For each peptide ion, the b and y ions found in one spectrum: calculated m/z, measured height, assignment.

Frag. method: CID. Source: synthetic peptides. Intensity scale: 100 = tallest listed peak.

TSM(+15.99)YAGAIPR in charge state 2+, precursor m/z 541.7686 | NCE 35
175.119 15 y1
189.087 3 b2
272.172 100 y2
336.122 10 b3
374.211 2 y7++
385.256 64 y3
447.729 94 y8++
456.293 27 y4
491.245 17 y9++
499.186 31 b4
513.314 99 y5
570.223 35 b5
584.352 44 y6
627.244 8 b6
698.281 23 b7
747.415 48 y7
811.365 60 b8
894.450 13 y8
908.418 5 b9

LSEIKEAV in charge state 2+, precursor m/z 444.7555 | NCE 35
189.123 2 y2
201.123 100 b2
318.166 1 y3
330.166 11 b3
344.697 3 y6++
386.216 9 b7++
388.213 4 y7++
559.345 32 y5
571.345 2 b5
688.388 77 y6
700.388 4 b6
771.425 25 b7
775.420 26 y7

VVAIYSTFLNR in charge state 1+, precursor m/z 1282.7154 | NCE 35
383.265 20 b4
402.246 34 y3
546.329 44 b5
549.314 91 y4
633.361 67 b6
650.362 75 y5
734.408 20 b7
737.394 100 y6
881.477 69 b8
900.457 94 y7
994.561 65 b9
1013.541 97 y8
1084.579 68 y9
1108.604 25 b10
1183.647 18 y10

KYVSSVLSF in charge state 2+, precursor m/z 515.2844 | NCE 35
166.086 27 y1
253.118 61 y2
292.166 3 b2
366.202 18 y3
389.229 5 b7++
391.234 25 b3
432.745 26 b8++
465.271 5 y4
478.266 8 b4
552.303 5 y5
565.298 9 b5
639.335 20 y6
664.366 41 b6
738.403 3 y7
777.451 100 b7
864.483 78 b8